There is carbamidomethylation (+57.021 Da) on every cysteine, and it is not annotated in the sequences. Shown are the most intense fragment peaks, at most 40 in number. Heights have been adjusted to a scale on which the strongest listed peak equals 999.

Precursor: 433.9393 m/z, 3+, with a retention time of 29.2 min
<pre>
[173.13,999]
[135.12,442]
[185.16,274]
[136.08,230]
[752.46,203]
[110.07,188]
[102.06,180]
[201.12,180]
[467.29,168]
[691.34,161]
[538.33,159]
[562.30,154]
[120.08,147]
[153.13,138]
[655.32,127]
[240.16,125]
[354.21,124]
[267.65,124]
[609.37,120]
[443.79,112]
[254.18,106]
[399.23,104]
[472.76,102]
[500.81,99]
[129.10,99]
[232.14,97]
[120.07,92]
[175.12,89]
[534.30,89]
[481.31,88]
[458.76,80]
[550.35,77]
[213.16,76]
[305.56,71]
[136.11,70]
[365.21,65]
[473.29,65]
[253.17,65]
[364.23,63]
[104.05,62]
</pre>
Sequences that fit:
- SLVNK(+6)GTLVQTK(+6), probability 0.99
Mods: a heavy SILAC label on K5 and a heavy SILAC label on K12
Calculated mass: 1298.7961 Da
Share of listed intensity explained: 44%
Source protein: Histone H1.1 (H1-1, P43275)
Species: Mus musculus
Observed mass: 1298.796 Da
Order taken from the database: S1-L2, G6-L8, V9-Q10
Matched peaks: y1-H2O at 135.12, y1-NH3 at 136.11, y1 at 153.13, a2 at 173.13, b2 at 201.12, y2 at 254.18, y3-H2O at 364.23, y3-NH3 at 365.21, y8 2+ at 443.79, y4 at 481.31, y9 2+ at 500.81, y10 2+ at 550.35, y7 at 752.46

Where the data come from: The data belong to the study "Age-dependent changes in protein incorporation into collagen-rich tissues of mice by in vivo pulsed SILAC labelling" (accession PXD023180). The sample analysed here came from Mus musculus. Proteins were cut into peptides with trypsin. Dissociation method: HCD.